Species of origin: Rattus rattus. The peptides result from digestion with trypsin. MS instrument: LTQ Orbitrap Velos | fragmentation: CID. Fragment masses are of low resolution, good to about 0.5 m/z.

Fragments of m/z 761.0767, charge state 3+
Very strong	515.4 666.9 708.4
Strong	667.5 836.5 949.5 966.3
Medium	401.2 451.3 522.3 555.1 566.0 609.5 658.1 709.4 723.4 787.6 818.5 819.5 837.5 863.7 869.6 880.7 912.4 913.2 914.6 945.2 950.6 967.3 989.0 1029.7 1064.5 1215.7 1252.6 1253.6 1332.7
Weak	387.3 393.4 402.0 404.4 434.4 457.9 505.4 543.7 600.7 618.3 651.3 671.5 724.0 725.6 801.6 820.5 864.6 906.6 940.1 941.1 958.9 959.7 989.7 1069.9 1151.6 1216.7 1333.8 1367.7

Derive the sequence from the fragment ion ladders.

The precursor appears at m/z 761.0767 with charge 3+; its neutral mass is 2280.208 Da.

y-ion ladder, read starting at the C-terminus, from H2O plus a proton (19.018):
y(n) 393.4: +374.4 = a stretch that the mass alone does not identify
y(n) 522.3: +128.9 = E
y(n) 651.3: +129.0 = E
y(n) 708.4: +57.1 = G
y(n) 836.5: +128.1 = Q
y(n) 949.5: +113.0 = L/I
y(n) 1064.5: +115.0 = D
y(n) 1151.6: +87.1 = S
y(n) 1252.6: +101.0 = T
y(n) 1367.7: +115.1 = D
End of the y ladder to MH+: 913.5 = a stretch that the mass alone does not identify

b ions in order from the N-terminus, measured from a proton (1.007):
b1 404.4: +403.4 = V with the terminal +304.21
b(n) 801.6: +397.2 = a stretch that the mass alone does not identify
b(n) 914.6: +113.0 = L/I
b(n) 1029.7: +115.1 = D
b(n) 1332.7: +303.0 = a mass that would fit F + R, or M(+15.99) + R

Partial sequence: [iTRAQ8plex]-V[gap 397.2]LDTSDLQGEE[gap 374.4]. I and L are not distinguished.

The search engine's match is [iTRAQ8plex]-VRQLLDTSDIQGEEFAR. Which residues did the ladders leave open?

RQL accounts for the 397.2 gap (calc. 397.244).
FAR accounts for the 374.4 gap (calc. 374.207).
Whole peptide: calculated 2280.202 Da, measured 2280.208.

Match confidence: 99%
Peak assignments:
m/z 393.4: y3
m/z 522.3: y4
m/z 651.3: y5
m/z 708.4: y6
m/z 836.5: y7
m/z 949.5: y8
m/z 1064.5: y9
m/z 1151.6: y10
m/z 1252.6: y11
m/z 1367.7: y12
m/z 404.4: b1
m/z 801.6: b4
m/z 401.2: b4++
m/z 914.6: b5
m/z 457.9: b5++
m/z 1029.7: b6
m/z 515.4: b6++
m/z 566.0: b7++
m/z 609.5: b8++
m/z 1332.7: b9
m/z 666.9: b9++
m/z 723.4: b10++
m/z 787.6: b11++
m/z 880.7: b13++
m/z 945.2: b14++
m/z 505.4: y4-NH3
m/z 818.5: y7-H2O
m/z 819.5: y7-NH3
m/z 671.5: b3-NH3
m/z 658.1: b9-H2O++
m/z 709.4: y6 13C
m/z 820.5: y7-NH3 13C
m/z 837.5: y7 13C
m/z 950.6: y8 13C
m/z 1253.6: y11 13C
m/z 1333.8: b9 13C